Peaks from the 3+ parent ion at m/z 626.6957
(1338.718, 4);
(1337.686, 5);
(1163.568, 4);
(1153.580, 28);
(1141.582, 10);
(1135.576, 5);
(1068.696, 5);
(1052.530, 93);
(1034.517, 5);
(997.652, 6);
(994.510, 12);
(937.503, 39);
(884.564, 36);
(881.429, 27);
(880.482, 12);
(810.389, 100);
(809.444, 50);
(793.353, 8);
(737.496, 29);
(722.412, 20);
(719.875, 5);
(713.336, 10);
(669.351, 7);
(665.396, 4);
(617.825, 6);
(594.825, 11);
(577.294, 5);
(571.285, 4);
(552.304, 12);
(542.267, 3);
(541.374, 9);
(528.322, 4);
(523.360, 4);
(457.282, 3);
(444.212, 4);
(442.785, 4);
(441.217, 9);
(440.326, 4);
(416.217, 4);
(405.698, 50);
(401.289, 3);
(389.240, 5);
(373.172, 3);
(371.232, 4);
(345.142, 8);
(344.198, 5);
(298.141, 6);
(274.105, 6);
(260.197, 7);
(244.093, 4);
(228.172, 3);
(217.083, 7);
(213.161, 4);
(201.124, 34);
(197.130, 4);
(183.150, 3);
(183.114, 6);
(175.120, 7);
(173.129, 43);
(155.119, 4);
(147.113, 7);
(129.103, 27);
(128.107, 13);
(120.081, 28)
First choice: KVIVTPVFLAPGNHTER
Est. probability: 0.99
Not ruled out: nothing close
PTMs: none | Elemental formula: C86H140N24O23 | Share of listed intensity explained: 43% | Cleavages seen: 10 of 16 | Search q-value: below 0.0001
Fragment annotation: 120.081 is imm F; 175.120 is y1; 197.130 is int(PV); 213.161 is int(VI); 228.172 is b2; 344.198 is int(PVF); 405.698 is y7²⁺; 440.326 is b4; 441.217 is y8²⁺; 442.785 is b8²⁺; 457.282 is int(PVFL); 523.360 is b5-H2O; 528.322 is int(PVFLA); 541.374 is b5; 542.267 is y4; 669.351 is y12²⁺; 713.336 is y6; 719.875 is y13²⁺; 737.496 is b7; 810.389 is y7; 881.429 is y8; 884.564 is b8; 994.510 is y9; 997.652 is b9; 1068.696 is b10; 1141.582 is y10
Probable co-eluting peptide: VTDGASGLYELK (2+), giving 147.113 is y1; 201.124 is b2; 260.197 is y2; 373.172 is b4; 389.240 is y3; 444.212 is b5; 552.304 is y4; 722.412 is y6; 809.444 is y7; 880.482 is y8; 937.503 is y9; 1052.530 is y10; 1153.580 is y11

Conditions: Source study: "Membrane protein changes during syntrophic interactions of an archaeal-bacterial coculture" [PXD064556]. The study covers Nitratidesulfovibrio vulgaris str. Hildenborough and Methanococcus maripaludis S2. Recorded for this sample: material: whole cells; medium: CCMA medium, anaerobic, 37 °C; time: stationary phase. The peptides result from digestion with trypsin. Fragmentation was carried out by HCD, with Orbitrap Exploris 480 as the instrument.